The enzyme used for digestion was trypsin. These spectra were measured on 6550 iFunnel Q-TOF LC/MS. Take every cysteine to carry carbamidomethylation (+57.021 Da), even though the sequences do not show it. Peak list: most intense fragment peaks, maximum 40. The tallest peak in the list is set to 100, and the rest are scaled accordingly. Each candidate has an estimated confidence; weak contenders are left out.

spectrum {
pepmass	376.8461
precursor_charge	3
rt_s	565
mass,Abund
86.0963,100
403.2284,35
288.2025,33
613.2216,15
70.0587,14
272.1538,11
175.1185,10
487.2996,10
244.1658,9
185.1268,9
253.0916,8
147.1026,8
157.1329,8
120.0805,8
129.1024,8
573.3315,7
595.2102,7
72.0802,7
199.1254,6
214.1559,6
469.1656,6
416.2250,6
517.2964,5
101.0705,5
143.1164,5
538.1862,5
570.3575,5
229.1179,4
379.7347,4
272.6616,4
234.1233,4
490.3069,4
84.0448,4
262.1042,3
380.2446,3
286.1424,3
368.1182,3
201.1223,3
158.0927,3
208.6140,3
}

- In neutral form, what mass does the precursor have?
  1127.516 Da, obtained as 3 × (m/z − 1.00728).

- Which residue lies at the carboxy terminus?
  Arginine, i.e. R.

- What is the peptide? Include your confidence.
  #1 DHDTSGLDIR (confidence 99%)

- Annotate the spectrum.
  y1 (175.1185), y2 (288.2025), y3 (403.2284), y5 (573.3315), b2 (253.0916), b3 (368.1182), b4 (469.1656), b6 (613.2216), y1-NH3 (158.0927), b5-H2O (538.1862), b6-H2O (595.2102), internal-LD-CO (201.1223), internal-LD (229.1179), Imm-L/I (86.0963)